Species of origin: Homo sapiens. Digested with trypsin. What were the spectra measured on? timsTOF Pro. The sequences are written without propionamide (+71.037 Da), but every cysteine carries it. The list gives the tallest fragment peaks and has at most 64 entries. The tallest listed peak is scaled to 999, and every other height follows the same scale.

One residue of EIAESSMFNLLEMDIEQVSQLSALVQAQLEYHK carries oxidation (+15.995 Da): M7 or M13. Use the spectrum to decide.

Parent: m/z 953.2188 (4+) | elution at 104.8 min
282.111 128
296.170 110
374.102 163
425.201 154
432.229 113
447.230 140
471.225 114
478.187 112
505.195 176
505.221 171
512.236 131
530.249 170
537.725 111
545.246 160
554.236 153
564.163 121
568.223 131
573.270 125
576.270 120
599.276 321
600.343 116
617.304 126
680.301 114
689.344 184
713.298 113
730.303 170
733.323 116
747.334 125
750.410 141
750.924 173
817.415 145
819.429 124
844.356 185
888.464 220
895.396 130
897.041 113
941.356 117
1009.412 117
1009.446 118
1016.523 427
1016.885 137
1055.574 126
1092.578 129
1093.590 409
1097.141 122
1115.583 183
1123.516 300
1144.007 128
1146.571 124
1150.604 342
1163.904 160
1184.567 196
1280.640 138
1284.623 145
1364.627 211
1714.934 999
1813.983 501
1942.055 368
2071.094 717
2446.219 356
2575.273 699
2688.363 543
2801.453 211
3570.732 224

The site is M13, that is, EIAESSMFNLLEM[+15.9949]DIEQVSQLSALVQAQLEYHK. Checked against y21+ at 2446.219, y22+ at 2575.273 and y23+ at 2688.363: M13 fits, no fit for M7.

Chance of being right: 99%
Fragment matches: 447.230 is y3+, 576.270 is y4+, 817.415 is y6+, 888.464 is y7+, 1016.523 is y8+, 1115.583 is y9+, 750.410 is y13++, 1714.934 is y15+, 1813.983 is y16+, 1942.055 is y17+, 2071.094 is y18+, 1092.578 is y19++, 2446.219 is y21+, 2575.273 is y22+, 2688.363 is y23+, 2801.453 is y24+, 530.249 is b5+, 895.396 is b8+, 1009.446 is b9+, 1364.627 is b12+, 425.201 is b4-H2O+, 512.236 is b5-H2O+, 599.276 is b6-H2O+, 730.303 is b7-H2O+, 505.195 is internal-LEM[+15.9949]D